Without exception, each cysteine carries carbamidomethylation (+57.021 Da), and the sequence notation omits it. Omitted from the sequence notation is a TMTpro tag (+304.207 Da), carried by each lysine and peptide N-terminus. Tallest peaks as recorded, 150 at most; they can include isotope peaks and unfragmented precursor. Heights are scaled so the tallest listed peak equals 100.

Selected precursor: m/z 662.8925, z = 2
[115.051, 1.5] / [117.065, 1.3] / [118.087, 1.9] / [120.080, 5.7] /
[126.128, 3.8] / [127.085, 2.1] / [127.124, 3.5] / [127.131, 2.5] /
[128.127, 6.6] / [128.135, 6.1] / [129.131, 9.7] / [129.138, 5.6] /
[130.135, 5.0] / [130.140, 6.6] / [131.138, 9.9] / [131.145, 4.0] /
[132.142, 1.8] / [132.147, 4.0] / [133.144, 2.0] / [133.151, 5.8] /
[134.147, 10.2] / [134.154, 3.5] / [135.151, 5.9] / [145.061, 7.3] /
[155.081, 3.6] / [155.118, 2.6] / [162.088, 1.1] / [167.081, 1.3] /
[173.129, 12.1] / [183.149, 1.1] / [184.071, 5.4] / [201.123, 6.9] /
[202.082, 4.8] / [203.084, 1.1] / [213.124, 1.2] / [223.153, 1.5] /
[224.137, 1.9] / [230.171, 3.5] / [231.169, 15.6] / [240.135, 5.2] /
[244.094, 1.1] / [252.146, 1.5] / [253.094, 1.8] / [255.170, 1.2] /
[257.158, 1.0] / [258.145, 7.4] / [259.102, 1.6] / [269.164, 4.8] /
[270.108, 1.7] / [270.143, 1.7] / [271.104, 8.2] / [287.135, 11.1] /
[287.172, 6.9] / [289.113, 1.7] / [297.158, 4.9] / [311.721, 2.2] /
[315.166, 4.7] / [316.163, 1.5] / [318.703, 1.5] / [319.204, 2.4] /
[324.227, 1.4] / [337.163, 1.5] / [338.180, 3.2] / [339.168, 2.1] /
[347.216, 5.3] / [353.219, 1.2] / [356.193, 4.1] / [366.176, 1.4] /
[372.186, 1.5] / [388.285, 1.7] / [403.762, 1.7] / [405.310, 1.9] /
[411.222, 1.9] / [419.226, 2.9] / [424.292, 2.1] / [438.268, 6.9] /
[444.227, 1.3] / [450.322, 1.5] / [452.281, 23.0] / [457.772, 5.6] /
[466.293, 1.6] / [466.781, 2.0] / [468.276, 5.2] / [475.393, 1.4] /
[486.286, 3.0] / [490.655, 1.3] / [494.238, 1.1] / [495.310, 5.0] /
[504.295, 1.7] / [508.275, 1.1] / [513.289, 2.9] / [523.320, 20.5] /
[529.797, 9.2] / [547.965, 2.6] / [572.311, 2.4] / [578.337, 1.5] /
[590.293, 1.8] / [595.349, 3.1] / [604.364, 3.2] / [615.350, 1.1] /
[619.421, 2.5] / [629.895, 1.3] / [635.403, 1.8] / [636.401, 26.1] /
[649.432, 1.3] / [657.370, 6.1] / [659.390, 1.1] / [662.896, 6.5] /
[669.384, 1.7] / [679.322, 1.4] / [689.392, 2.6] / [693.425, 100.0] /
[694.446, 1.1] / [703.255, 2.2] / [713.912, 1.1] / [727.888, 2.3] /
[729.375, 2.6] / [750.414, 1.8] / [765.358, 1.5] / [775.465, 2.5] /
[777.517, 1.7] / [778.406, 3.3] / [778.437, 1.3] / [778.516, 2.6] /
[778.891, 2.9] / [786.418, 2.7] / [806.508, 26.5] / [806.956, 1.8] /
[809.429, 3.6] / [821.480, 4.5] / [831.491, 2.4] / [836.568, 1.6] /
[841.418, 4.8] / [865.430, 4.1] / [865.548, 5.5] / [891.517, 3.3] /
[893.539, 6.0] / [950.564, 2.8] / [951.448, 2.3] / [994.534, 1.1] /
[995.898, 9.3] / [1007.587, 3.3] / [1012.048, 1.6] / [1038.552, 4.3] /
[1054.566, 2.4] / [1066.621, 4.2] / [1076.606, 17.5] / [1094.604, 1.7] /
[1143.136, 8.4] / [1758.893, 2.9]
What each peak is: 115.05 int. GG, 117.07 int. SG-CO, 118.09 y1, 120.08 imm. F, 126.13 tag reporter, 127.12 tag reporter, 127.13 tag reporter, 128.13 tag reporter, 128.14 tag reporter, 129.13 tag reporter, 129.14 tag reporter, 130.14 tag reporter, 130.14 tag reporter, 131.14 tag reporter, 131.15 tag reporter, 132.14 tag reporter, 132.15 tag reporter, 133.14 tag reporter, 133.15 tag reporter, 134.15 tag reporter, 134.15 tag reporter, 135.15 tag reporter, 145.06 int. SG, 173.13 int. LS-CO, 184.07 int. SGG-H2O, 201.12 int. LS, 202.08 int. SGG, 203.08 int. SGG 13C, 231.17 y2, 240.14 int. GLS-H2O, 258.15 int. GLS, 289.11 int. SGGS, 315.17 int. GLSG, 424.29 a1, 452.28 b1, 523.32 b2, 636.40 b3, 662.90 prec 2+, 689.39 y8, 693.43 b4, 778.52 a5, 806.51 b5, 865.55 a6, 893.54 b6, 950.56 b7, 1007.59 b8, 1066.62 a9, 1076.61 b9-H2O, 1094.60 b9
Hits: {"FALGLSGGSLV": "99%"}
Elemental formula: C55[13C]7H102N12[15N]2O17
Theoretical neutral mass: 1323.7723 Da
Protein: 6-phosphogluconolactonase (PGLS, O95336)
Protein positions: 41-51
Measured neutral mass: 1323.770 Da
Termini: one end was not made by the enzyme

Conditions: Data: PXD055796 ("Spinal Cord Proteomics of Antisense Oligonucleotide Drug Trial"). The sample under study is from Homo sapiens. Recorded for this sample: run type: fraction series; material: spinal cord tissue; extract: high-pH reversed-phase peptide fraction; fraction: 25. Digest: trypsin. The mass spectrometer used was Orbitrap Astral, with HCD as the fragmentation method.